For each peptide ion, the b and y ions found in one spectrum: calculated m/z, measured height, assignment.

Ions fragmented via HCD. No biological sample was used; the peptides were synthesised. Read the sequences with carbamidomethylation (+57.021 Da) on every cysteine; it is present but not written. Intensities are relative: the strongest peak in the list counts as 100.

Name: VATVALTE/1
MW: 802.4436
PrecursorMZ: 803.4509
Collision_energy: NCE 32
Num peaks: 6
171.11 28 b2
249.11 53 y2
272.16 100 b3
371.23 33 b4
442.27 57 b5
555.35 9 b6

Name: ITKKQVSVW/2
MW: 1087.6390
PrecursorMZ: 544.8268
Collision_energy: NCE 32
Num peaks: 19
205.10 100 y1
215.14 20 b2
304.17 24 y2
343.23 2 b3
349.73 3 b6++
391.20 2 y3
393.25 9 b7++
437.76 10 y7++
442.78 15 b8++
471.33 5 b4
488.28 28 y8++
599.39 9 b5
618.32 2 y5
698.46 22 b6
746.42 13 y6
785.49 25 b7
874.51 19 y7
884.56 39 b8
975.56 12 y8

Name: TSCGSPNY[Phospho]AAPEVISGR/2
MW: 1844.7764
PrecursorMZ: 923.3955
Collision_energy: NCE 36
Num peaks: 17
175.12 8 y1
189.09 2 b2
232.14 5 y2
319.17 24 y3
432.26 22 y4
493.17 1 b5
531.32 19 y5
660.37 4 y6
677.31 44 y12++
757.42 100 y7
828.46 39 y8
899.49 42 y9
1142.52 16 y10
1256.57 12 y11
1353.62 35 y12
1440.65 3 y13
1497.67 3 y14

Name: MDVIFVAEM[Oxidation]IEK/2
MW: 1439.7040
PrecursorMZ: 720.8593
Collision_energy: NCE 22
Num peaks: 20
147.11 11 y1
247.07 23 b2
276.16 6 y2
346.14 77 b3
389.24 5 y3
459.23 32 b4
536.27 7 y4
597.83 5 y10++
606.30 20 b5
665.32 17 y5
705.36 14 b6
736.35 52 y6
776.40 4 b7
835.42 49 y7
905.44 4 b8
982.49 100 y8
1095.58 29 y9
1194.64 7 y10
1294.61 5 b11
1309.67 4 y11

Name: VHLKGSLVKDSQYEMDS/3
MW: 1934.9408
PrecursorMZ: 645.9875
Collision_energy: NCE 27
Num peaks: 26
106.05 24 y1
221.08 54 y2
237.13 36 b2
350.22 21 b3
352.12 18 y3
368.23 2 b7++
417.76 2 b8++
478.31 4 b4
481.16 2 y4
481.81 4 b9++
535.34 1 b5
539.32 4 b10++
582.84 5 b11++
622.37 2 b6
644.22 2 y5
646.87 45 b12++
728.40 43 b13++
735.45 9 b7
792.92 100 b14++
834.52 23 b8
850.41 7 y15++
858.44 40 b15++
915.96 35 b16++
962.61 2 b9
1077.64 2 b10
1102.44 2 y9

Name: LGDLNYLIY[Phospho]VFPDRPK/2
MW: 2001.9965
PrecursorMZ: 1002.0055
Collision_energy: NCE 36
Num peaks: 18
147.11 2 y1
171.11 11 b2
244.17 8 y2
286.14 85 b3
399.22 13 b4
400.27 63 y3
513.27 12 b5
515.29 3 y4
612.35 100 y5
676.33 21 b6
759.41 67 y6
789.41 10 b7
858.48 40 y7
1101.51 70 y8
1214.60 71 y9
1327.68 57 y10
1490.74 18 y11
1604.79 4 y12

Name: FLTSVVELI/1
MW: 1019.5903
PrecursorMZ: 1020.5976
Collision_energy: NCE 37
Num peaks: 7
132.10 4 y1
245.19 9 y2
261.16 100 b2
362.21 31 b3
449.24 8 b4
548.31 6 b5
647.38 2 b6

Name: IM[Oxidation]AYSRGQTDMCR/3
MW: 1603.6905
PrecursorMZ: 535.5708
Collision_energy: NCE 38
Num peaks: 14
175.12 25 y1
261.13 8 b2
332.16 2 b3
335.15 4 y2
466.19 44 y3
512.23 4 y8++
555.74 15 y9++
581.22 7 y4
637.27 33 y10++
672.79 100 y11++
682.26 9 y5
746.31 14 y12++
810.32 1 y6
867.34 19 y7

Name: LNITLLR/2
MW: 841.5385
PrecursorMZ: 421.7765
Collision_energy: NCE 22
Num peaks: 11
175.12 7 y1
228.13 99 b2
288.20 10 y2
308.21 5 y5++
341.22 11 b3
365.23 2 y6++
401.29 48 y3
442.27 3 b4
502.33 91 y4
615.42 100 y5
729.46 35 y6

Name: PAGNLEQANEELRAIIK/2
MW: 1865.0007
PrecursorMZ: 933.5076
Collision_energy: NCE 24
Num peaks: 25
147.11 9 y1
169.10 3 b2
260.20 14 y2
340.16 11 b4
444.32 5 y4
453.25 11 b5
582.29 8 b6
600.42 11 y5
711.85 9 b13++
713.50 8 y6
747.37 34 b14++
763.93 6 y13++
781.38 5 b8
803.91 100 b15++
842.55 8 y7
849.46 24 y15++
860.45 92 b16++
884.98 16 y16++
971.59 5 y8
1024.47 7 b10
1085.63 12 y9
1156.67 20 y10
1266.60 5 b12
1284.73 19 y11
1606.82 13 b15

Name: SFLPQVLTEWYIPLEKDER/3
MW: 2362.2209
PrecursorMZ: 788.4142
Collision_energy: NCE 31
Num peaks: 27
175.12 4 y1
235.11 79 b2
304.16 35 y2
348.19 11 b3
419.19 3 y3
443.74 33 y7++
500.28 4 y8++
547.28 6 y4
581.81 2 y9++
672.37 1 b6
674.85 4 y10++
676.33 7 y5
739.37 2 y11++
789.41 7 y6
789.89 8 y12++
846.44 12 y13++
886.46 100 y7
895.97 15 y14++
960.00 6 y15++
999.55 21 y8
1008.53 47 y16++
1065.07 4 y17++
1162.61 15 y9
1348.69 10 y10
1477.73 3 y11
1578.78 4 y12
1691.86 2 y13